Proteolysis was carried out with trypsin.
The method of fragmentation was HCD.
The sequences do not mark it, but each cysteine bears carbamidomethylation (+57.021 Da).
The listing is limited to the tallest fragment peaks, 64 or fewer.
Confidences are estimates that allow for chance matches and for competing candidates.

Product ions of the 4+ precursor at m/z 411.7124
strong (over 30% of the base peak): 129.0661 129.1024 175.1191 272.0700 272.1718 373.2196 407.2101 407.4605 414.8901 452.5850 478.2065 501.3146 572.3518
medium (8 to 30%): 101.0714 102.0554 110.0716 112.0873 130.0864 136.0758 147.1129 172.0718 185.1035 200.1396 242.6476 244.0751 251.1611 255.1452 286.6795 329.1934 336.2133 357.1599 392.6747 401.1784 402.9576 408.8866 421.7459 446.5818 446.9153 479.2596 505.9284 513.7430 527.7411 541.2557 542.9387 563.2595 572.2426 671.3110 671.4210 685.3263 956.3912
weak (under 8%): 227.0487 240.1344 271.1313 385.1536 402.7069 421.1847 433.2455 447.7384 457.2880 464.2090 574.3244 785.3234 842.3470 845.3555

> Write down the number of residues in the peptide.
Residue count: 14.

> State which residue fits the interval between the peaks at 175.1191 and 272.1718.
A difference of 97.0527 is observed; it matches proline (P), residue mass 97.0528.

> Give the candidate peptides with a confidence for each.
1) QCIREN(deam)GNVAKTPR | 0.99

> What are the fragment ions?
a1 = 101.0714, Imm-E = 102.0554, Imm-R-NH3 = 112.0873, internal GN = 172.0718, y1 = 175.1191, internal AK = 200.1396, y4-NH3²⁺ = 242.6476, y4²⁺ = 251.1611, y2-NH3 = 255.1452, b4-NH3²⁺ = 271.1313, b2-NH3 = 272.0700, y2 = 272.1718, y5²⁺ = 286.6795, y6²⁺ = 336.2133, y3 = 373.2196, b3-NH3 = 385.1536, b6-H2O²⁺ = 392.6747, internal REN(deam) = 401.1784, p-H2O⁴⁺ = 407.2101, p-NH3⁴⁺ = 407.4605, y11³⁺ = 414.8901, b7-H2O²⁺ = 421.1847, y8²⁺ = 421.7459, y12³⁺ = 452.5850, b8-H2O²⁺ = 478.2065, y9²⁺ = 479.2596, y4 = 501.3146, y13³⁺ = 505.9284, b9-H2O²⁺ = 527.7411, b4-NH3 = 541.2557, b10-H2O²⁺ = 563.2595, y5 = 572.3518, y6 = 671.4210, b6-NH3 = 785.3234, b7-NH3 = 842.3470, b8-NH3 = 956.3912

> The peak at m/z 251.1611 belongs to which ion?
What appears at m/z 251.1611 is y4²⁺, namely the last 4 residues (KTPR), charge 2+.